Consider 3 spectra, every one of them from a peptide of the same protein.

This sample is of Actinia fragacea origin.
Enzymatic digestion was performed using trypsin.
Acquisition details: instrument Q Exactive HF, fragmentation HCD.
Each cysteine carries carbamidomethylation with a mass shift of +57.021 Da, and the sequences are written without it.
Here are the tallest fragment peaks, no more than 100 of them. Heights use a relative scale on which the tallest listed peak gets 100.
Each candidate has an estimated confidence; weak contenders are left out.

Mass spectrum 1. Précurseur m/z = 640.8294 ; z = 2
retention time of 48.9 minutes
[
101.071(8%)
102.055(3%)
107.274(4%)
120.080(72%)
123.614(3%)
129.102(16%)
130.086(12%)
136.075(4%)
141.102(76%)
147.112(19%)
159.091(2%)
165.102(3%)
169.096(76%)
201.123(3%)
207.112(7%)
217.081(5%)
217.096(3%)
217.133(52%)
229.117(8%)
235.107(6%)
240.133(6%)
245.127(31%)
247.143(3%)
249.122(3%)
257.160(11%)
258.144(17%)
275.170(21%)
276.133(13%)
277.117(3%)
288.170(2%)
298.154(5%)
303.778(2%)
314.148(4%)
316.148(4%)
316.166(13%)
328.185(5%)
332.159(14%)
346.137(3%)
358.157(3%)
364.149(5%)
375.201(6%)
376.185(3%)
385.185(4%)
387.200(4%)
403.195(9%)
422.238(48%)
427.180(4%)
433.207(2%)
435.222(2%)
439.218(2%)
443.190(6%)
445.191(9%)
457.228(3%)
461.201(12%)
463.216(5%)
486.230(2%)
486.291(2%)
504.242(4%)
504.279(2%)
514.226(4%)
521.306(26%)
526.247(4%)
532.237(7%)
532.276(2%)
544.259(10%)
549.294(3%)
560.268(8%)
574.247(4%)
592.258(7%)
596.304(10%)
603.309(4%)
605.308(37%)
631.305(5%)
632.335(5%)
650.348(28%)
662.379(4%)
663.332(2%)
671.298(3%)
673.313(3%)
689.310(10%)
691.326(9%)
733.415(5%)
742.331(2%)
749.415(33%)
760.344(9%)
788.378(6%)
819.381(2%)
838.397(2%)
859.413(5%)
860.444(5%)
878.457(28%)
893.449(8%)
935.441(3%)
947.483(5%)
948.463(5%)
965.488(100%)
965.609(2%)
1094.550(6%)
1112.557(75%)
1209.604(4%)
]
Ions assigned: 147.112 is y(1) +K; 275.170 is y(2) +Q; 422.238 is y(3) +F; 521.306 is y(4) +V; 650.348 is y(5) +E; 749.415 is y(6) +V; 878.457 is y(7) +E; 965.488 is y(8) +S; 1112.557 is y(9) +F; 1209.604 is y(10) +P; 605.308 is y(10)(2+); 169.096 is b(2) +AP; 316.166 is b(3) +F; 403.195 is b(4) +S; 532.237 is b(5) +E; 631.305 is b(6) +V; 760.344 is b(7) +E; 859.413 is b(8) +V; 129.102 is y(1)-H2O; 130.086 is y(1)-NH3; 257.160 is y(2)-H2O; 258.144 is y(2)-NH3; 504.279 is y(4)-NH3; 632.335 is y(5)-H2O; 860.444 is y(7)-H2O; 947.483 is y(8)-H2O; 948.463 is y(8)-NH3; 1094.550 is y(9)-H2O; 596.304 is y(10)-H2O(2+); 298.154 is b(3)-H2O; 385.185 is b(4)-H2O; 514.226 is b(5)-H2O; 742.331 is b(7)-H2O; 141.102 is a(2); 288.170 is a(3); 375.201 is a(4); 504.242 is a(5); 603.309 is a(6); 201.123 is internal-EV-CO; 207.112 is internal-FS-CO; 217.081 is internal-SE; 217.096 is internal-FS-H2O; 217.133 is internal-PF-CO; 229.117 is internal-EV; 235.107 is internal-FS; 245.127 is internal-PF; 247.143 is internal-VF; 276.133 is internal-FQ; 314.148 is internal-PFS-H2O; 316.148 is internal-SEV; 328.185 is internal-VEV; 332.159 is internal-PFS; 346.137 is internal-FSE-H2O; 358.157 is internal-EVE; 364.149 is internal-FSE; 376.185 is internal-EVF; 445.191 is internal-SEVE; 457.228 is internal-EVEV; 461.201 is internal-PFSE; 463.216 is internal-FSEV; 560.268 is internal-PFSEV; 689.310 is internal-PFSEVE; 101.071 is Imm-Q; 102.055 is Imm-E; 120.080 is Imm-F
Possible sequences:
  APFSEVEVFQK (confidence 0.99)

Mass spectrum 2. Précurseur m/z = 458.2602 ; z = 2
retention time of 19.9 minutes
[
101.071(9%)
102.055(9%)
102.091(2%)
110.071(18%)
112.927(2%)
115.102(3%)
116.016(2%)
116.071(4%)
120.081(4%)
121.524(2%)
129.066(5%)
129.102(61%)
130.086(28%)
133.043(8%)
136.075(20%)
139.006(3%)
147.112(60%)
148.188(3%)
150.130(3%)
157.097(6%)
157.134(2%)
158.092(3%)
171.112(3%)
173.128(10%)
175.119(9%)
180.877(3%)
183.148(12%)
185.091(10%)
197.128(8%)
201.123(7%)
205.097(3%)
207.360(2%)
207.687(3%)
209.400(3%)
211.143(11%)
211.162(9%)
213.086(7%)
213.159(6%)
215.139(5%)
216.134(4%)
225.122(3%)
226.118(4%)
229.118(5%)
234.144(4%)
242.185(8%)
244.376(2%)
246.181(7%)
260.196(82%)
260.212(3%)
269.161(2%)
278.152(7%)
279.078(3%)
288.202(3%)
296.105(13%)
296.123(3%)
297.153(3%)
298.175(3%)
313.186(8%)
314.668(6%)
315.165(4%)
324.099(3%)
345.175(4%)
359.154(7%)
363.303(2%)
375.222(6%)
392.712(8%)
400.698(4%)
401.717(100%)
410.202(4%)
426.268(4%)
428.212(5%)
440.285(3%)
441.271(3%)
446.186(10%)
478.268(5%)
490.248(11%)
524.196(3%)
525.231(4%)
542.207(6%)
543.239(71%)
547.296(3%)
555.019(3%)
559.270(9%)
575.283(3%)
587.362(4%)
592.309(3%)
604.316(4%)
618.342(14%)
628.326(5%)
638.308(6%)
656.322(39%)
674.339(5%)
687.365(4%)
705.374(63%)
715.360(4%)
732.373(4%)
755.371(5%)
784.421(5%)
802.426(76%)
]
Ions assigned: 147.112 is y(1) +K; 260.196 is y(2) +I; 375.222 is y(3) +D; 490.248 is y(4) +D; 618.342 is y(5) +K; 705.374 is y(6) +S; 802.426 is y(7) +P; 401.717 is y(7)(2+); 211.143 is b(2) +IP; 298.175 is b(3) +S; 426.268 is b(4) +K; 656.322 is b(6) +DD; 129.102 is y(1)-H2O; 130.086 is y(1)-NH3; 242.185 is y(2)-H2O; 687.365 is y(6)-H2O; 784.421 is y(7)-H2O; 392.712 is y(7)-H2O(2+); 638.308 is b(6)-H2O; 183.148 is a(2); 628.326 is a(6); 157.097 is internal-PS-CO; 185.091 is internal-PS; 201.123 is internal-DI-CO; 216.134 is internal-SK; 229.118 is internal-DI; 313.186 is internal-PSK; 359.154 is internal-KDD; 428.212 is internal-PSKD; 446.186 is internal-SKDD; 543.239 is internal-PSKDD
Possible sequences:
  IPSKDDIK (confidence 0.99)

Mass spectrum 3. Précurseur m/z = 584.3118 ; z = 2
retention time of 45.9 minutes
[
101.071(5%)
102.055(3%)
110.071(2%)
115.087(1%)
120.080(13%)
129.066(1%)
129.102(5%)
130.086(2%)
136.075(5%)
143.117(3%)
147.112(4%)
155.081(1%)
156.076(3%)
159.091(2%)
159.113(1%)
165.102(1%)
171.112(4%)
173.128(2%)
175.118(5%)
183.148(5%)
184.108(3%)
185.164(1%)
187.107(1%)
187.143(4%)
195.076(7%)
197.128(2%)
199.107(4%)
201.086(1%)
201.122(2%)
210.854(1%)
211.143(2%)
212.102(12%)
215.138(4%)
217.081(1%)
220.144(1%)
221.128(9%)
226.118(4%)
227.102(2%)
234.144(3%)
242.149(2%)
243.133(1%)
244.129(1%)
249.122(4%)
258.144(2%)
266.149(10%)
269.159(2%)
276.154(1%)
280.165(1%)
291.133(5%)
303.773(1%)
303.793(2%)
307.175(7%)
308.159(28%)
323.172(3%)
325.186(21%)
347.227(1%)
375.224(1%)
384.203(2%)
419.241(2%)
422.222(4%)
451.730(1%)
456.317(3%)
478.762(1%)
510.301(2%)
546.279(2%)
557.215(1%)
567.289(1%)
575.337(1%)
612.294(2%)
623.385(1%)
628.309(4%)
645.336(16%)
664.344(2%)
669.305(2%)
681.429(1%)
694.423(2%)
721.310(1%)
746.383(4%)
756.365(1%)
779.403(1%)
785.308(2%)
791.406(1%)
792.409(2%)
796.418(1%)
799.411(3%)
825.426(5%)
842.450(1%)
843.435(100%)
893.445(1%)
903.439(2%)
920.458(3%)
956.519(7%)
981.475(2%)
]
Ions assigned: 175.118 is y(1) +R; 419.241 is y(3) +ML; 645.336 is y(5) +PQ(deam); 323.172 is y(5)(2+); 746.383 is y(6) +T; 843.435 is y(7) +P; 422.222 is y(7)(2+); 956.519 is y(8) +L; 478.762 is y(8)(2+); 212.102 is b(2) +NP; 325.186 is b(3) +L; 628.309 is y(5)-NH3; 825.426 is y(7)-H2O; 195.076 is b(2)-NH3; 307.175 is b(3)-H2O; 308.159 is b(3)-NH3; 184.108 is a(2); 171.112 is internal-PT-CO; 183.148 is internal-PL-CO; 199.107 is internal-PT; 211.143 is internal-PL; 227.102 is internal-PQ(deam)
Possible sequences:
  NPLPTPQ(deam)MLR (confidence 0.95)

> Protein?
Microtubule-associated protein futsch-like (LOC116298974, A0A6P8ICI1, Actinia tenebrosa).

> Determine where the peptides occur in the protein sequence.
APFSEVEVFQK (83-93), NPLPTPQMLR (181-190), IPSKDDIK (299-306).

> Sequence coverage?
A total of 29 of 348 residues (8%).